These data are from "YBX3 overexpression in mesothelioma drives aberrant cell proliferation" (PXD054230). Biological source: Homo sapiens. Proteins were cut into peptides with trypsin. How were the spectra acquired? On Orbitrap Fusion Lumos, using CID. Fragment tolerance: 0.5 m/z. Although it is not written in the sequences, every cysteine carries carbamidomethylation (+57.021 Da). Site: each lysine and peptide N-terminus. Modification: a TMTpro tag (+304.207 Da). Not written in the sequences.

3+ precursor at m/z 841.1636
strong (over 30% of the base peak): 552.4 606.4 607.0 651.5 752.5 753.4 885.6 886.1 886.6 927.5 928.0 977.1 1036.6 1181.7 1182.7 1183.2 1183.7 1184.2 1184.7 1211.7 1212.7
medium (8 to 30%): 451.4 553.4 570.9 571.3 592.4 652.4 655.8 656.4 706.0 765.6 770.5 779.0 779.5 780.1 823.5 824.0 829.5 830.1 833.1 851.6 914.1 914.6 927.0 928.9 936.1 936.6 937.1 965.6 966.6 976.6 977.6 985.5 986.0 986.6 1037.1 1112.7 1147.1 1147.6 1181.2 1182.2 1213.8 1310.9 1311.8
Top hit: TKSTGGAPTFNVTVTK
Reliability: very high
Elemental formula: C94[13C]21H192N22[15N]6O33
Precursor error: -1.7 ppm
Intensity explained: 38%
Backbone bonds with an ion: 9 of 15
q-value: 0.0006
Protein: Profilin-1 (PFN1, P07737)
Position in protein: 90-105
Organism: Homo sapiens
Observed mass: 2520.469 Da
Interpreted peaks: y1 at 451.4, y2 at 552.4, y2 isotope at 553.4, b6(2+) at 570.9, b7(2+) at 606.4, y3 at 651.5, y3 isotope at 652.4, y9(2+) at 655.8, y4 at 752.5, b10(2+) at 779.0, y5 at 851.6, b12(2+) at 885.6, b13-18(2+) at 927.0, b13(2+) at 936.1, y6 at 965.6, b14(2+) at 986.0, b15(2+) at 1036.6, y7 at 1112.7, b7 at 1211.7, b7 isotope at 1212.7, y9 at 1310.9, y9 isotope at 1311.8